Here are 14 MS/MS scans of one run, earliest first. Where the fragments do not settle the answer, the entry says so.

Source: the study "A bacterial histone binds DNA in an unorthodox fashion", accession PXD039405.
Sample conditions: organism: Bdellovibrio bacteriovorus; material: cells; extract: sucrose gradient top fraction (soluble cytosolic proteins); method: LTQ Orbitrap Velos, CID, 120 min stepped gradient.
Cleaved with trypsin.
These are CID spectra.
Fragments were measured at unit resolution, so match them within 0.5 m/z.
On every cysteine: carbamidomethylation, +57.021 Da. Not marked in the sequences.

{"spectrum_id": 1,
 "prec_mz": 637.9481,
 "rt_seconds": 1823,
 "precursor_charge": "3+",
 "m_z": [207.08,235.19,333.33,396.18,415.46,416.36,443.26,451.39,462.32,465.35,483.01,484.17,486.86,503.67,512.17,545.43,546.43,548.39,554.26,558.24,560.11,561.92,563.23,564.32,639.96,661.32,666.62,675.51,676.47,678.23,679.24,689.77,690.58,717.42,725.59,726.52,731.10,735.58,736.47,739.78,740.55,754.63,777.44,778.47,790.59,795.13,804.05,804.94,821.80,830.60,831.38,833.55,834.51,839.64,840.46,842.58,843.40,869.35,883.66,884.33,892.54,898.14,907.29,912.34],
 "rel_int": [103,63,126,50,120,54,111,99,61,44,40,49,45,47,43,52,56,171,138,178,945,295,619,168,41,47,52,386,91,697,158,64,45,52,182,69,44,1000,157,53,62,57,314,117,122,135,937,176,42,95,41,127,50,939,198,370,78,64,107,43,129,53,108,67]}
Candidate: not identified

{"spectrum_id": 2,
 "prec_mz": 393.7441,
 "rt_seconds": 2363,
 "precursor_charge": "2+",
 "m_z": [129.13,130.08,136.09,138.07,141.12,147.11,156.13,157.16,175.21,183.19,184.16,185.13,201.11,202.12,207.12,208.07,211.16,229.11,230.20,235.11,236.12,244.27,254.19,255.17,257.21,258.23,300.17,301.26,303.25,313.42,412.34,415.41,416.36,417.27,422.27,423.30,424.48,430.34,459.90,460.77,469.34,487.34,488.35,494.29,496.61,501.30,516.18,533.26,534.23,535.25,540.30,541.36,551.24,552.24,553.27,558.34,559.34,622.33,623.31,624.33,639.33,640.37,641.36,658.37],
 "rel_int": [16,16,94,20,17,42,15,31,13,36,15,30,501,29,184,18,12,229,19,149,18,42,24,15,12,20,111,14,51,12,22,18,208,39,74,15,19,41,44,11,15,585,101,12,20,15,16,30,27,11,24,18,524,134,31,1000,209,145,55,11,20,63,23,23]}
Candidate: DLAALRK
Probability correct: 60%
Lower-ranked matches: DLAAIRK (25%)
Mass alone cannot separate the I and L versions.
Peak identities (top candidate):
y(1) 147.11
a(2) 201.11
b(2) 229.11
y(4)^2+ 244.27
b(3) 300.17
y(2) 303.25
y(3) 416.36
y(3) iso1 417.27
y(4) 487.34
y(4) iso1 488.35
y(5) 558.34
y(5) iso1 559.34
b(6)-H2O 622.33
b(6) 640.37
b(6) iso1 641.36

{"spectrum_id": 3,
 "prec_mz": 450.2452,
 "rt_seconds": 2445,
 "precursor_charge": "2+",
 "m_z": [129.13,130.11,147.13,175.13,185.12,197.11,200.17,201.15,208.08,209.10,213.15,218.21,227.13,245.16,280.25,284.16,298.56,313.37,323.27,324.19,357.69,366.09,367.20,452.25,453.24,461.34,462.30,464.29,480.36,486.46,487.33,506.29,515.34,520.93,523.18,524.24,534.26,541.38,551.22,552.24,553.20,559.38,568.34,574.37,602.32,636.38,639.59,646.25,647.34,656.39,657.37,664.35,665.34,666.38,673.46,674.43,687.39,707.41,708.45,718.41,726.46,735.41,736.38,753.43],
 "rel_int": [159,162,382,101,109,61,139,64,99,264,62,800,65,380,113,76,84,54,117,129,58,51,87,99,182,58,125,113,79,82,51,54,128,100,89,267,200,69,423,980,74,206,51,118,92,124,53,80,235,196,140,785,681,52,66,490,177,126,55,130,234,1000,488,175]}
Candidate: EPASIPSAK
Probability correct: 85%
Lower-ranked matches: QPDEVLAK (10%)
More than one sequence is compatible with the scan.
Modified residues: none | Calculated monoisotopic mass: 898.4760 Da | Bond coverage: 5 of 8 | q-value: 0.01 | Source protein: Uncharacterized protein (B9G79_15925, A0A1Z3NDM3)
Peak identities (top candidate):
y(1)-H2O 129.13
y(1)-NH3 130.11
y(1) 147.13
y(2)-H2O 200.17
b(2)-H2O 209.10
y(2) 218.21
b(2) 227.13
b(3)-H2O 280.25
b(4)-H2O 367.20
b(5)-H2O 480.36
y(5) 515.34
y(6) 602.32
y(7)-NH3 656.39
b(7)-H2O 664.35
y(7) 673.46
b(8)-H2O 735.41
b(8)-H2O iso1 736.38
b(8) 753.43

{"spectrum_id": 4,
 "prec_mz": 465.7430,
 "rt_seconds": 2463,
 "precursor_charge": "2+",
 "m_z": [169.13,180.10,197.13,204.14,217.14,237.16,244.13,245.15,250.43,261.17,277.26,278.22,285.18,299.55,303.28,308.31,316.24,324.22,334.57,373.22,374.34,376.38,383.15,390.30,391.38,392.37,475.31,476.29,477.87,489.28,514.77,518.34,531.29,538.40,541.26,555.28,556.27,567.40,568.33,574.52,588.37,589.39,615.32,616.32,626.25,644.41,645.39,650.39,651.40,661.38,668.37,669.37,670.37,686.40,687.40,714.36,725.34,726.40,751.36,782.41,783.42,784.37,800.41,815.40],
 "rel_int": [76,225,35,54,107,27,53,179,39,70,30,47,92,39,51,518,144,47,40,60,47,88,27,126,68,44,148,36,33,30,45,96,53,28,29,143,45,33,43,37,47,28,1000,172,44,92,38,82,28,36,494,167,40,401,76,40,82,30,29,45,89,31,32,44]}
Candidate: FPAPQGGTR
Probability correct: 80%
Peak identities:
a(2) 217.14
b(2) 245.15
y(6)^2+ 308.31
b(3) 316.24
y(4)-NH3 373.22
y(4) 390.30
y(5) 518.34
b(5) 541.26
y(6) 615.32
y(6) iso1 616.32
y(7)-H2O 668.37
y(7) 686.40
y(7) iso1 687.40
y(8) 783.42
y(8) iso1 784.37

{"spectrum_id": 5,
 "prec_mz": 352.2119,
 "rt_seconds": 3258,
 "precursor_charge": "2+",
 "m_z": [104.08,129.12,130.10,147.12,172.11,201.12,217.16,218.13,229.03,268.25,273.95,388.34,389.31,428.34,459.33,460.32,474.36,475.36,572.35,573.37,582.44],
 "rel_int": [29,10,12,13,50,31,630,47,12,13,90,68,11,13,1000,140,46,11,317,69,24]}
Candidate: MLAGLAK
Probability correct: 95%
Modified residues: none | Calculated monoisotopic mass: 702.4098 Da | Bond coverage: 5 of 6 | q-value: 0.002 | Source protein: Elongation factor G 1 (fusA1, Q6MJ13)
Peak identities:
y(1)-H2O 129.12
y(1) 147.12
y(2)-NH3 201.12
a(2) 217.16
y(2) 218.13
y(4) 388.34
y(4) iso1 389.31
y(5) 459.33
y(5) iso1 460.32
y(6) 572.35
y(6) iso1 573.37

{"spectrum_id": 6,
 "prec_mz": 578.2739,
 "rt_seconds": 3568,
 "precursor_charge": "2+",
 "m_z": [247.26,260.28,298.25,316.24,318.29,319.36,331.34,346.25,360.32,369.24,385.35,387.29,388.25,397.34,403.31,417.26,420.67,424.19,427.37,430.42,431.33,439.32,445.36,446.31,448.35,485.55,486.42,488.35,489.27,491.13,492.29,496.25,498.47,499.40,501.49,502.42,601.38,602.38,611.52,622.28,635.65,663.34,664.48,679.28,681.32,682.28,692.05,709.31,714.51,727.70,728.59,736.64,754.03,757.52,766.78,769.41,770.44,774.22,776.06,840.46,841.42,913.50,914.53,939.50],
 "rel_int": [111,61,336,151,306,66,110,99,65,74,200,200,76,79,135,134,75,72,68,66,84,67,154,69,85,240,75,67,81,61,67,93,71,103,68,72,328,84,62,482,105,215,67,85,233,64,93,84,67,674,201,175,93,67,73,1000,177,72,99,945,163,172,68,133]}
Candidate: DTVAFM(ox)PSSGK
Probability correct: 60%
Peak identities:
b(3)-H2O 298.25
b(3) 316.24
y(4)-H2O 360.32
b(4)-H2O 369.24
y(7)^2+ 385.35
b(4) 387.29
y(6) 622.28
b(6)-H2O 663.34
b(6)-H2O iso1 664.48
b(6) 681.32
b(6) iso1 682.28
y(7) 769.41
y(7) iso1 770.44
y(8) 840.46
y(8) iso1 841.42
y(9) 939.50

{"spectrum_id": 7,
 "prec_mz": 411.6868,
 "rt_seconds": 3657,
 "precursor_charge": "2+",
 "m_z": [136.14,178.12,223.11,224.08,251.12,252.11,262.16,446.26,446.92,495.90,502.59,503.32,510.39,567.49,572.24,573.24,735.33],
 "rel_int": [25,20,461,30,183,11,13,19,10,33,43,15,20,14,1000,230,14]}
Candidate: no peptide assigned

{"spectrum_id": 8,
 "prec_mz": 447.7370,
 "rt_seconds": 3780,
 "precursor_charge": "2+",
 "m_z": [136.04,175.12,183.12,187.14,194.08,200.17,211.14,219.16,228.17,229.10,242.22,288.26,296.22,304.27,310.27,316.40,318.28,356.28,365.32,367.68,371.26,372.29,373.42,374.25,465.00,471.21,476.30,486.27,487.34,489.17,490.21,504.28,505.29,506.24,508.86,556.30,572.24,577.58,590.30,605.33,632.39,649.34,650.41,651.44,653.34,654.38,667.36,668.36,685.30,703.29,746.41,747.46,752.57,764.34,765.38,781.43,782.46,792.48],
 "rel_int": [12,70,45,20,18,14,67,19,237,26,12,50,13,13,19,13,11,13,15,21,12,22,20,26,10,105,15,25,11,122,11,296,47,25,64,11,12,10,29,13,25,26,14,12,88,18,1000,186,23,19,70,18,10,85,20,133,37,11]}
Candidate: LNYDTIR
Probability correct: 50%
Lower-ranked matches: INYDTIR (50%)
Mass alone cannot separate the I and L versions.
Peak identities (top candidate):
y(1) 175.12
b(2)-NH3 211.14
b(2) 228.17
y(2) 288.26
y(3)-NH3 372.29
b(3)-NH3 374.25
y(4)-H2O 486.27
y(4)-H2O iso1 487.34
b(4)-NH3 489.17
b(4)-NH3 iso1 490.21
y(4) 504.28
y(4) iso1 505.29
b(4) 506.24
b(5)-NH3 590.30
y(5)-H2O 649.34
y(5)-H2O iso1 650.41
y(5) 667.36
y(5) iso1 668.36
y(6)-NH3 764.34
y(6)-NH3 iso1 765.38
y(6) 781.43
y(6) iso1 782.46

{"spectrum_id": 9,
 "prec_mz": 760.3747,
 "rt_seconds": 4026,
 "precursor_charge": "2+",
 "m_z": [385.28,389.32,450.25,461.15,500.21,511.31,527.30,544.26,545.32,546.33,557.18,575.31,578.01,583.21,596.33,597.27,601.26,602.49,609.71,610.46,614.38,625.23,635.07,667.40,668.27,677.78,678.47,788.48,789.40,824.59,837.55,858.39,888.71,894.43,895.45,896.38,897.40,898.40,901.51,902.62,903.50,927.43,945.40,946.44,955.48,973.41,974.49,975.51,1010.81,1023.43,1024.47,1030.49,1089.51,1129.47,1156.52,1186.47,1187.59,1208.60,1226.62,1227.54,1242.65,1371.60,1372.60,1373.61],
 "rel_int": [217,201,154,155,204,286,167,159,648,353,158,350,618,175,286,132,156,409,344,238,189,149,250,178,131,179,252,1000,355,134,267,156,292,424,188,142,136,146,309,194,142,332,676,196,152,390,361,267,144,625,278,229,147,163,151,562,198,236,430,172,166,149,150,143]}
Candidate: no peptide assigned

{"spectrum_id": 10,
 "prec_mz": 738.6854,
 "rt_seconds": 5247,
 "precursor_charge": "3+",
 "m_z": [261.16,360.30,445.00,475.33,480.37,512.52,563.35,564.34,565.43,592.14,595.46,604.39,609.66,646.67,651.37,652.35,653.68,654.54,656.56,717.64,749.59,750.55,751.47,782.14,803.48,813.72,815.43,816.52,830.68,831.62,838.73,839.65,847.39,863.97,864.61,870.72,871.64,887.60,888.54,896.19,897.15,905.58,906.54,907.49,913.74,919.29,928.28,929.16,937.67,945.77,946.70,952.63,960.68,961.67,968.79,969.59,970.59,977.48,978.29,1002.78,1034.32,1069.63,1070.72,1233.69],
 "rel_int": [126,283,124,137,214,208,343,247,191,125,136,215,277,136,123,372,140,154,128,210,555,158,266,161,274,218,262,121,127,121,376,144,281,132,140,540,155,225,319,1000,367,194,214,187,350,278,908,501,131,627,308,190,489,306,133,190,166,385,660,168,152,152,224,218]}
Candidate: no confident match

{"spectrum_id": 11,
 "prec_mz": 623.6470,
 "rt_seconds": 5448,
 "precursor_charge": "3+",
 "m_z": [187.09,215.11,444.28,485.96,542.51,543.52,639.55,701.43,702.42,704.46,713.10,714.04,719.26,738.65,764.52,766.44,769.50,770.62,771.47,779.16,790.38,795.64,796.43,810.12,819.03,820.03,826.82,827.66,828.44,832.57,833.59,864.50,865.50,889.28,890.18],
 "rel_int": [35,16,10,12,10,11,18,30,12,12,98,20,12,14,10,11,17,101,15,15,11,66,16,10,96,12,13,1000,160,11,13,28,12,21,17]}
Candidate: unassigned

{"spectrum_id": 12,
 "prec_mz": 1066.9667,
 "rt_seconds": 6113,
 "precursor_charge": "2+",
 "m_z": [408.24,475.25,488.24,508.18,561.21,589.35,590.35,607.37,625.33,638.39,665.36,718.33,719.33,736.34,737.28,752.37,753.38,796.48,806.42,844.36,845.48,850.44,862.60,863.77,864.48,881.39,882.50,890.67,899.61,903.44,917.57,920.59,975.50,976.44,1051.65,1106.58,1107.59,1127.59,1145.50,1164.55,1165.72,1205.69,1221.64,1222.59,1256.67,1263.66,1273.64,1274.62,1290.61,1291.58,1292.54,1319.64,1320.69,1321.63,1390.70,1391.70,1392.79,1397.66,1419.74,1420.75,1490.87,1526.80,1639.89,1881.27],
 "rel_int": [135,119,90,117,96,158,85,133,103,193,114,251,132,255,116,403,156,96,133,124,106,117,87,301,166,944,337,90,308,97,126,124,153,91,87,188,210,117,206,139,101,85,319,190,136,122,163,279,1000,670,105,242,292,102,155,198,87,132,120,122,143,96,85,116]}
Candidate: no confident match

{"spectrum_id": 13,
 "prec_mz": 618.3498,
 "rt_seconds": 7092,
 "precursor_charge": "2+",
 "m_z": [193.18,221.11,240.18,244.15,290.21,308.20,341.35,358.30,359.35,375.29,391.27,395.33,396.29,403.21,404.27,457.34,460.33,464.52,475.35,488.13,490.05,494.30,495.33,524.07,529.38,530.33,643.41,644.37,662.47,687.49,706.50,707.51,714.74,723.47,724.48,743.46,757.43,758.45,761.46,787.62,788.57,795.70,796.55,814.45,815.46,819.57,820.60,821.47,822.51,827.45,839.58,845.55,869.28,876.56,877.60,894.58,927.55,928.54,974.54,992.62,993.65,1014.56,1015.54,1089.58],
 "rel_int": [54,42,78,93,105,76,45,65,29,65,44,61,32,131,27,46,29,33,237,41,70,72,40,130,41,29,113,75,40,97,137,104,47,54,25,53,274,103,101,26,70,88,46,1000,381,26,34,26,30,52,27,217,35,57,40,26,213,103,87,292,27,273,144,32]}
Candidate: not identified

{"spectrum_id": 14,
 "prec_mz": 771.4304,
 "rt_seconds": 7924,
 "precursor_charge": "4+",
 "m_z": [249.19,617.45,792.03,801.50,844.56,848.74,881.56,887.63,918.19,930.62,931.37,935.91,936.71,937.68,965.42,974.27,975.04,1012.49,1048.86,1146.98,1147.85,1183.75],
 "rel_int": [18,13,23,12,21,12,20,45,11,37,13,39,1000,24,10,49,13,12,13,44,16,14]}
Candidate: not identified